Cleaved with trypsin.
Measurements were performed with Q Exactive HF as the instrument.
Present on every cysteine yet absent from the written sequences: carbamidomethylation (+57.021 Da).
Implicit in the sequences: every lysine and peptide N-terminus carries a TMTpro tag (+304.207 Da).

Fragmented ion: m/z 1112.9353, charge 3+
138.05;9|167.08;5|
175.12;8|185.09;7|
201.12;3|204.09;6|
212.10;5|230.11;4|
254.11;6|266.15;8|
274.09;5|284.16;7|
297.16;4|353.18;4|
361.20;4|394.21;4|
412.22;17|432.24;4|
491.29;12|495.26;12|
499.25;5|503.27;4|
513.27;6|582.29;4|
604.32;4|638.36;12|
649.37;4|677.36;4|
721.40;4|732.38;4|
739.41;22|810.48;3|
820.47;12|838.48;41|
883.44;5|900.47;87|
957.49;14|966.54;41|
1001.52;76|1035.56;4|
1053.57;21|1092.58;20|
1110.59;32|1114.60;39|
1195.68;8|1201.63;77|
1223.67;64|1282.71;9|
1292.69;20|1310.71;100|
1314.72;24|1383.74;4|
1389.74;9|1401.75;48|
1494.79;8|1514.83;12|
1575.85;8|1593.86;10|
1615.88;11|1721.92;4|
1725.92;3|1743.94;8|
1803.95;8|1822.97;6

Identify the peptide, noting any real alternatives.
1. WFTVQSGLSPSVQTLSLSITPAQTAAWR (very strong, 99%)

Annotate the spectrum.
[(175.12, "y1"), (361.20, "y2"), (432.24, "y3"), (503.27, "y4"), (604.32, "y5"), (732.38, "y6"), (900.47, "y8"), (1001.52, "y9"), (1114.60, "y10"), (1201.63, "y11"), (1314.72, "y12"), (1401.75, "y13"), (1514.83, "y14"), (1615.88, "y15"), (1743.94, "y16"), (491.29, "b1"), (638.36, "b2"), (739.41, "b3"), (838.48, "b4"), (966.54, "b5"), (1053.57, "b6"), (1110.59, "b7"), (1223.67, "b8"), (1310.71, "b9"), (1494.79, "b11"), (1593.86, "b12"), (1721.92, "b13"), (1822.97, "b14"), (883.44, "y8-17"), (1383.74, "y13-18"), (1725.92, "y16-18"), (721.40, "b3-18"), (820.47, "b4-18"), (1035.56, "b6-18"), (1092.58, "b7-18"), (1292.69, "b9-18"), (1389.74, "b10-18"), (1575.85, "b12-18"), (810.48, "a4"), (1195.68, "a8"), (1282.71, "a9"), (167.08, "internal SP-18"), (185.09, "internal SP"), (201.12, "internal TV"), (212.10, "internal QT-18"), (230.11, "internal QT"), (266.15, "internal PSV-18"), (284.16, "internal PSV"), (297.16, "internal PAQ"), (412.22, "internal PSVQ"), (513.27, "internal PSVQT")]

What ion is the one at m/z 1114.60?
At m/z 1114.60 the ion is y10, which denotes the last 10 residues (ITPAQTAAWR), charge 1+.